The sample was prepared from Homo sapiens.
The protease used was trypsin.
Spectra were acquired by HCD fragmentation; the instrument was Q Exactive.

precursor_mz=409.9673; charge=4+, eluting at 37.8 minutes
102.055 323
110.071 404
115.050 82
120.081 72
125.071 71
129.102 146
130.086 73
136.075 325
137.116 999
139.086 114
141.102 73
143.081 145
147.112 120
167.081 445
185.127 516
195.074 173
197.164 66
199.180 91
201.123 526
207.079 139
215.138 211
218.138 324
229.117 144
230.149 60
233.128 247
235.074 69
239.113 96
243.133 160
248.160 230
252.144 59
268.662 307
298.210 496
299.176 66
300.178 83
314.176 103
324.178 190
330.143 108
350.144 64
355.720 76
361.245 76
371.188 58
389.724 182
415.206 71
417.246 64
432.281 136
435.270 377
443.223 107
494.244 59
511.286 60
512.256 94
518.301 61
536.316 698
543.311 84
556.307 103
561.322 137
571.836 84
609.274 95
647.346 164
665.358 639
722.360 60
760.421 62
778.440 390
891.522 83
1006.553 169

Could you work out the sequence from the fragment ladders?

Precursor m/z 409.9673, charge 4+, neutral mass 1635.840 Da.

Reading the y ions from the C-terminus, with water plus a proton (19.018) as the start:
y1 185.127: +166.109 = R(+10.01)
y2 298.210: +113.083 = L/I
y3 435.270: +137.060 = H
y4 536.316: +101.046 = T
y5 665.358: +129.042 = E
y6 778.440: +113.082 = L/I
y7 891.522: +113.082 = L/I
y8 1006.553: +115.031 = D
Final y -> MH+: 630.29 = a gap, not read here

So far the sequence reads <gap 630.29>DLLETHLR[+10.0083], with masses in place of the unread parts. Read L as L or I.

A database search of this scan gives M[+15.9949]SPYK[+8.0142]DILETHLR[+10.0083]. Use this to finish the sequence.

M[+15.9949]SPYK[+8.0142] weighs 630.293, for the gap of 630.29.
Calculated mass 1635.841 Da; observed 1635.840 Da.

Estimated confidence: 0.99
Peak identities: imm. E at 102.055, imm. H at 110.071, imm. Y at 136.075, y1 at 185.127, internal DI-28 at 201.123, a2 at 207.079, internal LE-28 at 215.138, y3^2 at 218.138, internal DI at 229.117, b2 at 235.074, internal TH at 239.113, internal LE at 243.133, internal K[+8.0142]D at 252.144, y4^2 at 268.662, y2 at 298.210, internal YK[+8.0142] at 300.178, y5-18^2 at 324.178, y6^2 at 389.724, internal YK[+8.0142]D at 415.206, y3 at 435.270, internal PYK[+8.0142]D at 512.256, y4-18 at 518.301, y4 at 536.316, y9^2 at 571.836, y5-18 at 647.346, y5 at 665.358, y6 at 778.440, y7 at 891.522, y8 at 1006.553